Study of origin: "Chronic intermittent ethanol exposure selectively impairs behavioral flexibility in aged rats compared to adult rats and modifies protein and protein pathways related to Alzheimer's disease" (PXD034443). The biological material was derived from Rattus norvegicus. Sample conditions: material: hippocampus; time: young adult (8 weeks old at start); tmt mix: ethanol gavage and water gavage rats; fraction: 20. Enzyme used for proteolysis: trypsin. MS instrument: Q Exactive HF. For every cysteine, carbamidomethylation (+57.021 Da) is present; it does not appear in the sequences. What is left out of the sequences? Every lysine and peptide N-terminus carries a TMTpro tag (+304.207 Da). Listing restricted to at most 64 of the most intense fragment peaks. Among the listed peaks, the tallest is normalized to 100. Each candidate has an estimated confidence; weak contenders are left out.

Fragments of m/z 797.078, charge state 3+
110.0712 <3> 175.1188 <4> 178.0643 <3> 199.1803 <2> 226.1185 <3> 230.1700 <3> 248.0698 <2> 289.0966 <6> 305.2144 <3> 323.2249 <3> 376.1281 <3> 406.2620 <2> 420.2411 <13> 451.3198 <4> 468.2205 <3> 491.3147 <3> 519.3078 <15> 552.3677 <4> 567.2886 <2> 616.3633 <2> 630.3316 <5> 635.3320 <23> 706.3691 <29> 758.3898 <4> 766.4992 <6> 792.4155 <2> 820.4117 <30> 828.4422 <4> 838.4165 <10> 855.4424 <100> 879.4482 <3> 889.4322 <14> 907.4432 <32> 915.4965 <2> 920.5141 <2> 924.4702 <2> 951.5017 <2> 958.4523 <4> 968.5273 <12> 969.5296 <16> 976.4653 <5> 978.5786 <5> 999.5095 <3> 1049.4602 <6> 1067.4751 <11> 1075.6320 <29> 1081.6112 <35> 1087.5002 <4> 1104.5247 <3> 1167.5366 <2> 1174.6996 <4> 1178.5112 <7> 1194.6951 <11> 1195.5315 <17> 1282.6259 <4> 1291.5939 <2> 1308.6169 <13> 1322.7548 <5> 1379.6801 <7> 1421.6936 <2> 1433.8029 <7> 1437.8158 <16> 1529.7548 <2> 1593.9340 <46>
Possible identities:
1) TNDANSCQIIIPQNQVNR | secure
Elemental formula: C92[13C]7H166N30[15N]2O34S
Theoretical neutral mass: 2388.2140 Da
Cleavages seen: 13 of 17
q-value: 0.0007
Peptide ends: one end was not made by the enzyme
Stretches of unproven order: N2-D3, N14-N17
Marked peaks:
| m/z | ion |
|---|---|
| 175.1188 | y1 |
| 226.1185 | int PQ |
| 248.0698 | int SC |
| 289.0966 | int CQ |
| 305.2144 | whole tag |
| 376.1281 | int SCQ |
| 406.2620 | b1 |
| 468.2205 | int PQNQ |
| 567.2886 | int PQNQV |
| 630.3316 | y5 |
| 635.3320 | b3 |
| 706.3691 | b4 |
| 758.3898 | y6 |
| 792.4155 | a5 |
| 820.4117 | b5 |
| 838.4165 | y7-17 |
| 855.4424 | y7 |
| 879.4482 | a6 |
| 889.4322 | b6-18 |
| 907.4432 | b6 |
| 951.5017 | y8-17 |
| 968.5273 | y8 |
| 1049.4602 | b7-18 |
| 1067.4751 | b7 |
| 1081.6112 | y9 |
| 1167.5366 | a8 |
| 1178.5112 | b8-17 |
| 1194.6951 | y10 |
| 1195.5315 | b8 |
| 1291.5939 | b9-17 |
| 1308.6169 | b9 |
| 1322.7548 | y11 |
| 1421.6936 | b10 |